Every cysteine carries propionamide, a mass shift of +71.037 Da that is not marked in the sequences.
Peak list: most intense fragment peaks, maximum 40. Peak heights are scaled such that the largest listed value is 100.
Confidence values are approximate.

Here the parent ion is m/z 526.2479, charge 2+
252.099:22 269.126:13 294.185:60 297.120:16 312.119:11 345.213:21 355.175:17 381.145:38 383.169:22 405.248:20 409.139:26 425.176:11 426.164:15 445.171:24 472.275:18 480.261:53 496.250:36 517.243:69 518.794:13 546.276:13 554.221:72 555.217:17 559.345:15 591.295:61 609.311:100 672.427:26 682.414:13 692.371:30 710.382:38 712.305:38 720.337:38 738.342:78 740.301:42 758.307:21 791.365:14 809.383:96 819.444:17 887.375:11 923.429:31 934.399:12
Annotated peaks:
- y2, 294.185
- b3-NH3, 297.120
- b4-H2O, 425.176
- b4-NH3, 426.164
- int(EEW), 445.171
- y3, 480.261
- prec-H2O²⁺, 517.243
- b5-H2O, 554.221
- y4-H2O, 591.295
- y4, 609.311
- y5-H2O, 720.337
- y5, 738.342
- b6-H2O, 740.301
- b6, 758.307
- y6-H2O, 791.365
- y6, 809.383
- b7-H2O, 887.375
- y7, 923.429
Shortlist: {"QNAEEWFK": "high"}
Modifications: none
Molecular formula: C48H66N12O15
Calculated mass: 1050.4771 Da
Protein match: Neurofilament light polypeptide (NEFL, P07196)
Position in protein: 274-281
Taxon: Homo sapiens
Peptide ends: one end was not made by the enzyme
Order not shown by the fragments: F7-K8

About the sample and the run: Sample source (organism): Homo sapiens. The sample: material: cerebral cortex; clinical group: chronic traumatic encephalopathy; extract: sarkosyl-insoluble fraction. The enzyme used for digestion was trypsin. Tandem mass spectra were obtained on timsTOF Pro.